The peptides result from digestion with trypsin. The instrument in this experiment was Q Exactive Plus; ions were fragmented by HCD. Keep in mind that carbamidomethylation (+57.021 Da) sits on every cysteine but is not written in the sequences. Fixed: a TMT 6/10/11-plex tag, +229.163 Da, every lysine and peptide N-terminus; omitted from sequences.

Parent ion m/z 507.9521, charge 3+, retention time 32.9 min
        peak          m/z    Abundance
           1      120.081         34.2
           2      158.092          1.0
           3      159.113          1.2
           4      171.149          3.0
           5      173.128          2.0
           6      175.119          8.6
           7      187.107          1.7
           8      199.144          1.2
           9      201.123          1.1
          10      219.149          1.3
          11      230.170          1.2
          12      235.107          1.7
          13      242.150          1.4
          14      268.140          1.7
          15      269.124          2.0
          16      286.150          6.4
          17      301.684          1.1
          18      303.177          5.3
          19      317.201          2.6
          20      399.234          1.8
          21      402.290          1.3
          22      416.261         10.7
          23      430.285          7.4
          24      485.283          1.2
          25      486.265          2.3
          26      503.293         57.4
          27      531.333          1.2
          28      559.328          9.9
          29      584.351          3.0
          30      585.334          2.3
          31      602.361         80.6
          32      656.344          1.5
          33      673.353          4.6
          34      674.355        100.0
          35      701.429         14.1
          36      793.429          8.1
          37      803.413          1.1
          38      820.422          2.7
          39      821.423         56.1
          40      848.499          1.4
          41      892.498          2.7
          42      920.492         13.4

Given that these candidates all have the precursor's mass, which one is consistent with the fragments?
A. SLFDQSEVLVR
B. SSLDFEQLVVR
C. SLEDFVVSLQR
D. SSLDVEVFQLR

Candidate C, SLEDFVVSLQR.

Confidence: secure
Peak labels: 175.119 -> y1 +R; 303.177 -> y2 +Q; 416.261 -> y3 +L; 503.293 -> y4 +S; 602.361 -> y5 +V; 301.684 -> y5^2; 701.429 -> y6 +V; 848.499 -> y7 +F; 317.201 -> b1 +S; 430.285 -> b2 +L; 559.328 -> b3 +E; 674.355 -> b4 +D; 821.423 -> b5 +F; 920.492 -> b6 +V; 158.092 -> y1-NH3; 286.150 -> y2-NH3; 399.234 -> y3-NH3; 485.283 -> y4-H2O; 486.265 -> y4-NH3; 584.351 -> y5-H2O; 585.334 -> y5-NH3; 656.344 -> b4-H2O; 803.413 -> b5-H2O; 402.290 -> a2; 531.333 -> a3; 793.429 -> a5; 892.498 -> a6; 159.113 -> VS-CO internal; 171.149 -> VV-CO internal; 173.128 -> SL-CO internal; 187.107 -> VS internal; 199.144 -> VV internal; 201.123 -> SL internal; 242.150 -> LQ internal; 120.081 -> immonium F; 230.170 -> cleaved tag